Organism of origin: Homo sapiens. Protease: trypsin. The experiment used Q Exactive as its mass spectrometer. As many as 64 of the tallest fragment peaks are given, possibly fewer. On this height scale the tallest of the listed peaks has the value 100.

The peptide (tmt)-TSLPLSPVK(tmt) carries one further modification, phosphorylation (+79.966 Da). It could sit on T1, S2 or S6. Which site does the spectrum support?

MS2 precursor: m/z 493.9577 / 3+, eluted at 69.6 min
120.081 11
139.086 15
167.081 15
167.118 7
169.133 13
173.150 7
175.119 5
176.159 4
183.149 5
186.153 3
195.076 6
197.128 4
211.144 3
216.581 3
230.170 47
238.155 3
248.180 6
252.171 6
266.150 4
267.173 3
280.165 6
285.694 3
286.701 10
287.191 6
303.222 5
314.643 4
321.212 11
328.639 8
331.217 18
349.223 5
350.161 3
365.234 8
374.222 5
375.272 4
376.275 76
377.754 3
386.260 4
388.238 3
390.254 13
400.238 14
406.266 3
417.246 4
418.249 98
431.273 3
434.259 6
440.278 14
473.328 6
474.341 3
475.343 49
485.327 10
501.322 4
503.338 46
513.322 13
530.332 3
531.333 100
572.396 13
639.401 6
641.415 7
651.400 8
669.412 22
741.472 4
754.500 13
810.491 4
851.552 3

The observation of b2 at 418.249, b3 at 531.333 and b5 at 741.472 is consistent with S6 and inconsistent with S2. Take b1 at 331.217, b2 at 418.249 and b3 at 531.333: this evidence fits S6 and not T1. S6 is the modified position, so the peptide reads (tmt)-TSLPLS(ph)PVK(tmt).

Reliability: 99%
Identified fragments:
531.333  b3
418.249  b2
376.275  y1
475.343  y2
230.170  whole tag
503.338  a3
331.217  b1
400.238  b2-H2O
513.322  b3-H2O
572.396  y3
390.254  a2
169.133  internal-PV-CO
754.500  y5-H3PO4
321.212  y4-H3PO4^2
286.701  y3^2
641.415  y4-H3PO4
183.149  internal-LP-CO
303.222  a1
810.491  b6-H3PO4
741.472  b5
197.128  internal-PV
211.144  internal-LP
851.552  y6-H3PO4
377.754  y5-H3PO4^2